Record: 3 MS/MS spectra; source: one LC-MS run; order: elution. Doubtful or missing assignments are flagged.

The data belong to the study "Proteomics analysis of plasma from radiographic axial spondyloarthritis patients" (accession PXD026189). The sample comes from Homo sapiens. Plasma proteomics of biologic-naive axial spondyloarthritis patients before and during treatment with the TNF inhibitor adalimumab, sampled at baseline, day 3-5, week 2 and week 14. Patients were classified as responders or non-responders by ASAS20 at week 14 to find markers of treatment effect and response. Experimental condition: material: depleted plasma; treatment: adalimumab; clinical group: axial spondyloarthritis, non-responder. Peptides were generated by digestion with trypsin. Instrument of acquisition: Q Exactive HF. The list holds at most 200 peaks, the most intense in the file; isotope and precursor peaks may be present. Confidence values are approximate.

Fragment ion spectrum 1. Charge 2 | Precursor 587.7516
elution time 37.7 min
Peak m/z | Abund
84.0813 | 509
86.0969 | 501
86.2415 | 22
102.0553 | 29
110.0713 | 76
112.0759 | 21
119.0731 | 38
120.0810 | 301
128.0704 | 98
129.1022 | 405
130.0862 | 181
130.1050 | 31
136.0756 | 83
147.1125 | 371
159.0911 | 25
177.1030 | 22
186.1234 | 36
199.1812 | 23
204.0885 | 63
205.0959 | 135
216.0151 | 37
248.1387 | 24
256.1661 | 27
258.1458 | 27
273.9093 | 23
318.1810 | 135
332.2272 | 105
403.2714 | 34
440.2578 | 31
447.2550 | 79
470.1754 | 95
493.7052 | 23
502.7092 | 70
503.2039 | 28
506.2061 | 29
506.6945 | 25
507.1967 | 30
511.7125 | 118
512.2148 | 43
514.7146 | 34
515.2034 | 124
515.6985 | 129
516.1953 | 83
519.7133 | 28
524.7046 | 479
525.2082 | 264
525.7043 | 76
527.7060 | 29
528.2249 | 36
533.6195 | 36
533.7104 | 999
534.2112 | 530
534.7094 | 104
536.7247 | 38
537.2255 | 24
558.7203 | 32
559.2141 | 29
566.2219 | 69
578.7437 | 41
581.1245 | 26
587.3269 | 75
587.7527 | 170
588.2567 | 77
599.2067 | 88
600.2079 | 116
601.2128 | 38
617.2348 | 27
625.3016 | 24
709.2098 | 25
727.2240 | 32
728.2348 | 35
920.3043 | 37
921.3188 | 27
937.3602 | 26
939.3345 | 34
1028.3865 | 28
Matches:
#1 FGLLDEDGKK + an iron(III) ion in place of three protons (+52.911 Da) (site open) (0.90)
Annotated peaks: immonium K-NH3 84.0813, immonium L/I 86.0969, immonium E 102.0553, immonium F 120.0810, y1-H2O 129.1022, y1-NH3 130.0862, y1-H2O 13C 130.1050, y1 147.1125, a2 177.1030, b2 205.0959, b3 318.1810, y3 332.2272, y4 447.2550, precursor-H2O++ 578.7437, precursor++ 587.7527, precursor++ 13C 588.2567, b5 599.2067, b6 728.2348, b9 1028.3865

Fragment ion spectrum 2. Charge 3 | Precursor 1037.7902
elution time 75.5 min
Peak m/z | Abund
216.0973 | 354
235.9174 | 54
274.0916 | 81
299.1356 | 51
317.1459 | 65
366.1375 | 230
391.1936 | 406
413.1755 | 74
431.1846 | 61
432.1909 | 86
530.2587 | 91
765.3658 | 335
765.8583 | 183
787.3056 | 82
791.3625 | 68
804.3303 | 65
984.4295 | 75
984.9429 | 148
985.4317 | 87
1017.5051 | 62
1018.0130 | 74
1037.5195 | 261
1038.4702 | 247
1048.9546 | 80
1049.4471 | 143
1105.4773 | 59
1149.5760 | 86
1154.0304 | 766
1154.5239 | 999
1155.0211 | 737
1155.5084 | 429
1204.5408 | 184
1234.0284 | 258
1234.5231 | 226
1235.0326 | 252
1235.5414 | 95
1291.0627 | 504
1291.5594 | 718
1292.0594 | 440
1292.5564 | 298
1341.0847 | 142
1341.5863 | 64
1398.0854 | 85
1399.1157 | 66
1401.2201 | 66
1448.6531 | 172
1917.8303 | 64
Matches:
#1 TNTNVNC(cam)PIEC(cam)FMPLDVQADREDSRE via the M+1 peak (0.70)
#2 TNTNVN(deam)C(cam)PIEC(cam)FMPLDVQADREDSRE (0.15)
The extra dalton could be deamidation or an isotope peak.
Organism: Homo sapiens
Annotated peaks (first sequence): b2 216.0973, b3-H2O 299.1356, b3 317.1459, y3 391.1936, b4-H2O 413.1755, b4 431.1846, b5 530.2587, y13++ 765.3658, b7-NH3 787.3056, y6 791.3625, b7 804.3303, y16++ 984.4295, y17++ 1048.9546, y17++ 13C 1049.4471, y9 1105.4773, y19++ 1154.0304, y19++ 13C 1154.5239, y19++ 13C2 1155.0211, y10 1204.5408, y20++ 1234.0284, y20++ 13C 1234.5231, y20++ 13C2 1235.0326, y20++ 13C3 1235.5414, y21++ 1291.0627, y21++ 13C 1291.5594, y21++ 13C2 1292.0594, y21++ 13C3 1292.5564

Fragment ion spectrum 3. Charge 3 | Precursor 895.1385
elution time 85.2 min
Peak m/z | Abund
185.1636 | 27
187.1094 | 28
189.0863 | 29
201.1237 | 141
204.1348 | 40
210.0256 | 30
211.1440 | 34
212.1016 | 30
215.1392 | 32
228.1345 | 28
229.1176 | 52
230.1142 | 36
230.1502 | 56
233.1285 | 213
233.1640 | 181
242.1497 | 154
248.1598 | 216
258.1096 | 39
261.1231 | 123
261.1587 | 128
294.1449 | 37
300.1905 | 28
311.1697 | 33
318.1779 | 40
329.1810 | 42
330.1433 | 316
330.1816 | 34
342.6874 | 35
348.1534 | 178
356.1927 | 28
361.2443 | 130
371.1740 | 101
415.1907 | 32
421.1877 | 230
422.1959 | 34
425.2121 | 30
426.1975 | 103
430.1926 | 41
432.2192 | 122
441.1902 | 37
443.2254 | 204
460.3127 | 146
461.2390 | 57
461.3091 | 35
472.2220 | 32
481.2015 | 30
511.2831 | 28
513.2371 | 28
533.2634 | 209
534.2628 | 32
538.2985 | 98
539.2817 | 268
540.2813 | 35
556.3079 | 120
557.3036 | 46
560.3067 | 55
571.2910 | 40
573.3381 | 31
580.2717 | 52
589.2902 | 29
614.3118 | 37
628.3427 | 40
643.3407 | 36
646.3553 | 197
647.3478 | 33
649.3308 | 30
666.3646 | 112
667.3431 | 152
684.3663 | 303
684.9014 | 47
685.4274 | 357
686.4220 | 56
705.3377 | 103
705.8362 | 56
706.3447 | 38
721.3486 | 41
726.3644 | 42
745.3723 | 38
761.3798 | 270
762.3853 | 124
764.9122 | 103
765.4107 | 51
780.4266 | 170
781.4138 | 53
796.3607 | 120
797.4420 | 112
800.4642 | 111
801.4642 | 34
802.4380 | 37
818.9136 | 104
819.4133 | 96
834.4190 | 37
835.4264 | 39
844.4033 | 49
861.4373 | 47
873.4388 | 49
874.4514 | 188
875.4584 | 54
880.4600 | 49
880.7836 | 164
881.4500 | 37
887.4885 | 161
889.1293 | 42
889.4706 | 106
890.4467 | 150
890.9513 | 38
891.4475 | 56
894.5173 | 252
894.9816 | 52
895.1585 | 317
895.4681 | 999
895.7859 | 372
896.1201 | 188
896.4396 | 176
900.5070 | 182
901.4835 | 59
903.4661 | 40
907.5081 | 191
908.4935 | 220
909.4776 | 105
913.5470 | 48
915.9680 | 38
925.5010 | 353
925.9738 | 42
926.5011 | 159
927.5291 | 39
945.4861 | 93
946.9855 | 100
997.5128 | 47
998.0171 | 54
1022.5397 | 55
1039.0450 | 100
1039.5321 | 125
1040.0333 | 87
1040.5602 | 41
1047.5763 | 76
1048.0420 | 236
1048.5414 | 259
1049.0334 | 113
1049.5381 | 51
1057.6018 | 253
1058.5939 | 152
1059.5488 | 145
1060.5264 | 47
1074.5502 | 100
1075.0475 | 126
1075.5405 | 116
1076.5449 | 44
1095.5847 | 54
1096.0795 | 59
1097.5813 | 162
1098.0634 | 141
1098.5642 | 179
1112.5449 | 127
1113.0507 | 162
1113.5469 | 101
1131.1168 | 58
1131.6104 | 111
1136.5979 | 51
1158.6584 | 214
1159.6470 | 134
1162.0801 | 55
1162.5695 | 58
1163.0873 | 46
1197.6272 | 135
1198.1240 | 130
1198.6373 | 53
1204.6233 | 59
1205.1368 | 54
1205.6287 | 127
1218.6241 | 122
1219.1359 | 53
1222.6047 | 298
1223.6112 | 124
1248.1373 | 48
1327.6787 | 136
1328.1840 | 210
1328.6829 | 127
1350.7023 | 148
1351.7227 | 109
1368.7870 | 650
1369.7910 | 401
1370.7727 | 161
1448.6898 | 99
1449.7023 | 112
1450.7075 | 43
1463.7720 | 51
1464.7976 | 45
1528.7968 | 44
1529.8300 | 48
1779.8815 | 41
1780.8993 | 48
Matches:
#1 TSSFALNLPTLPEVKFPEVDVLTK plus a potassium ion in place of a proton (+37.956 Da), site not determined (0.40)
Annotated peaks: b2 189.0863, y2-H2O 230.1502, y2 248.1598, b3-H2O 258.1096, y3 361.2443, y4 460.3127, b6-H2O 589.2902, b7 721.3486, y13-NH3++ 761.3798, b15++ 818.9136, b15++ 13C 819.4133, b8 834.4190, b8 13C 835.4264, precursor-H2O+++ 889.1293, precursor-NH3+++ 889.4706, y8 900.5070, y16++ 925.5010, y18++ 1039.0450, y9 1047.5763, y19++ 1095.5847, y19++ 13C 1096.0795, b20++ 1112.5449, b20++ 13C 1113.0507, b20++ 13C2 1113.5469, y20++ 1131.1168, y20++ 13C 1131.6104, y10-NH3 1158.6584, b21++ 1162.0801, y21++ 1204.6233, b22++ 1218.6241, b22++ 13C 1219.1359, y22++ 1248.1373